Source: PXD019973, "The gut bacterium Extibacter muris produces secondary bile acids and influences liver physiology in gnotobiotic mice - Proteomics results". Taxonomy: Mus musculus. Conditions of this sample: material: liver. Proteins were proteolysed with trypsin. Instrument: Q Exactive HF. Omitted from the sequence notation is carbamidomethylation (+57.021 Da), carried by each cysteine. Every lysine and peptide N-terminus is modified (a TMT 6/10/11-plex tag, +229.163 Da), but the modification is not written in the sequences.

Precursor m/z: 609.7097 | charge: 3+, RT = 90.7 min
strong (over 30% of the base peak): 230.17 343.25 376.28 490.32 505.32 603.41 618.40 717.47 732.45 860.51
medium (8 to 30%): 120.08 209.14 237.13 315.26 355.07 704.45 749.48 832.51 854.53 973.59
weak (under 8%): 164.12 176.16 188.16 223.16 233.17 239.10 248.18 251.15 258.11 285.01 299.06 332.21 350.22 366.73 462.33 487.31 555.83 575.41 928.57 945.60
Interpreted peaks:
376.28: y(1) +K
505.32: y(2) +E
618.40: y(3) +L
717.47: y(4) +V
854.53: y(5) +H
343.25: b(1) +L
490.32: b(2) +F
603.41: b(3) +L
732.45: b(4) +E
860.51: b(5) +Q
973.59: b(6) +I
555.83: b(7)^2+ +H
487.31: y(2)-18
315.26: a(1)
462.33: a(2)
575.41: a(3)
704.45: a(4)
832.51: a(5)
945.60: a(6)
209.14: int HV-28
223.16: int IH-28
237.13: int HV
251.15: int IH
258.11: int EQ
350.22: int IHV
120.08: F immonium
230.17: tag ion
Ranking:
- LFLEQIHVLEK, 0.99
Modified residues: only the fixed ones | Monoisotopic mass: 1826.1072 Da | Intensity explained: 89% | Bond coverage: 10 of 10 | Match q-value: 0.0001 | Precursor neutral mass: 1826.107 Da | Residues whose order the peaks leave open: none